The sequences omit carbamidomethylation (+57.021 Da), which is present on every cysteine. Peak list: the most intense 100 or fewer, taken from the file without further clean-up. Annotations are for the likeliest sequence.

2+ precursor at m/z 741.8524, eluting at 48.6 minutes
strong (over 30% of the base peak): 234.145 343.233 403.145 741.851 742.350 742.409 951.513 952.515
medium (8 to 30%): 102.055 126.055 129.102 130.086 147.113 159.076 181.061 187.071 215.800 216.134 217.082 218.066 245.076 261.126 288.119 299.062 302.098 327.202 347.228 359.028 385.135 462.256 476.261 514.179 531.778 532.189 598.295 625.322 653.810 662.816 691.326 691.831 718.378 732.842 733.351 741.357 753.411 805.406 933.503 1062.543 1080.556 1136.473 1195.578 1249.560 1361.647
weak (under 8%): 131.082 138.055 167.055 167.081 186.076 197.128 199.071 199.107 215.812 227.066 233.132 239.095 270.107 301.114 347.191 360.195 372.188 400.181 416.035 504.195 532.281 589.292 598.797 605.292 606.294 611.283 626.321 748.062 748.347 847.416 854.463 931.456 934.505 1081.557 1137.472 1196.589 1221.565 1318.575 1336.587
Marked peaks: 102.06 immonium E, 129.10 y1-H2O, 130.09 y1-NH3, 131.08 a2, 147.11 y1, 159.08 b2, 187.07 int GE, 216.13 y2-H2O, 217.08 int ED-CO, 227.07 int ED-H2O, 234.15 y2, 245.08 int ED, 270.11 b3-H2O, 288.12 b3, 302.10 int GED, 327.20 int PSK(me), 347.23 y3, 385.14 b4-H2O, 403.15 b4, 462.26 y4, 476.26 y8++, 504.20 a5, 514.18 b5-H2O, 531.78 y9-H2O++, 532.19 b5, 532.28 y9-H2O++ iso1, 589.29 y10-H2O++, 598.30 y10++, 598.80 y10++ iso1, 605.29 int PSK(me)YD, 606.29 int PSK(me)YD iso1, 625.32 y5, 626.32 y5 iso1, 653.81 y11-H2O++, 662.82 y11++, 691.33 y12++, 691.83 y12++ iso1, 718.38 int PSK(me)YDL, 732.84 prec-H2O++, 741.85 prec++, 742.35 prec++ iso1, 854.46 y7, 933.50 y8-H2O, 934.51 y8-H2O iso1, 951.51 y8, 952.52 y8 iso1, 1062.54 y9-H2O, 1080.56 y9, 1081.56 y9 iso1, 1136.47 b10, 1137.47 b10 iso1, 1195.58 y10, 1196.59 y10 iso1, 1221.57 a11, 1249.56 b11, 1318.58 b12-H2O, 1336.59 b12
Proposed peptide: TGEDEPSK(me)YDLSK [60%]
Neutral mass: 1481.690 Da

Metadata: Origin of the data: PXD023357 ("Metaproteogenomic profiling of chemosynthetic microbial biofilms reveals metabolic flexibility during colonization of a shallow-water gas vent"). Sample conditions: organism: microbial mat metagenome (Epsilon- and Gammaproteobacteria); material: filamentous microbial biofilm; setting: shallow-water marine gas vent, about 3 m depth; extract: total protein, Laemmli buffer and urea, in-gel trypsin digest; method: label-free nanoLC-MS/MS, C18, Q Exactive HF, data-dependent acquisition. Digest: trypsin.